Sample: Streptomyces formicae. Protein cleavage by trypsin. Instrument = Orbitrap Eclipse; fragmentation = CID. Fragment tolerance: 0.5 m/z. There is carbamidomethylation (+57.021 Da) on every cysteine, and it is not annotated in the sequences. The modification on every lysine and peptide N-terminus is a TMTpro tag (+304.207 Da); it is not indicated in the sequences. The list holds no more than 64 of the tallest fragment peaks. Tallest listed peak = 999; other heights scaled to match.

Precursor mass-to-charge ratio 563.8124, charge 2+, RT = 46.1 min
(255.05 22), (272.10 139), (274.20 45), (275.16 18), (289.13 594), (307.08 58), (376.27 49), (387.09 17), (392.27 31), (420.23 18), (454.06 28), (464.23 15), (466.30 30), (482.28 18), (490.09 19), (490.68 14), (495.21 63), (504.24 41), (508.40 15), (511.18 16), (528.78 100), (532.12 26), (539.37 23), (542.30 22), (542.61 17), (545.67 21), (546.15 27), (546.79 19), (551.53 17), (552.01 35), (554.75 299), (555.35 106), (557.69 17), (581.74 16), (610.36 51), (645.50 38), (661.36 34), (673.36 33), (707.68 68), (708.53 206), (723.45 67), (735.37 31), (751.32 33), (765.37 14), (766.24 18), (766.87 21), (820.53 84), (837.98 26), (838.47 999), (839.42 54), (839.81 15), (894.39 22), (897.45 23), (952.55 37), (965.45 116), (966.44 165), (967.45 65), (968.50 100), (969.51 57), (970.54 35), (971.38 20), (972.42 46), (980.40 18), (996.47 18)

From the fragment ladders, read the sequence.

The precursor has m/z 563.8124 and charge 2+, which gives a neutral mass of 1125.610 Da.

Starting from a proton (1.007), the b series reads from the N-terminus:
b1 376.27: +375.26 = A with the terminal +304.21
b2 539.37: +163.10 = Y
b3 610.36: +70.99 = A
b4 723.45: +113.09 = L/I
b5 838.47: +115.02 = D
b6 952.55: +114.08 = N
From the last b ion to the whole peptide (MH+, less water): 156.06 = R

Peptide: AYAIDNR | calculated mass: 1125.610 Da. These steps cannot tell L from I.

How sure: fairly confident
Annotated peaks:
272.10 y2-NH3
289.13 y2
376.27 b1
539.37 b2
554.75 prec-H2O²⁺
610.36 b3
723.45 b4
751.32 y6
820.53 b5-H2O
838.47 b5
839.42 b5 isotope
952.55 b6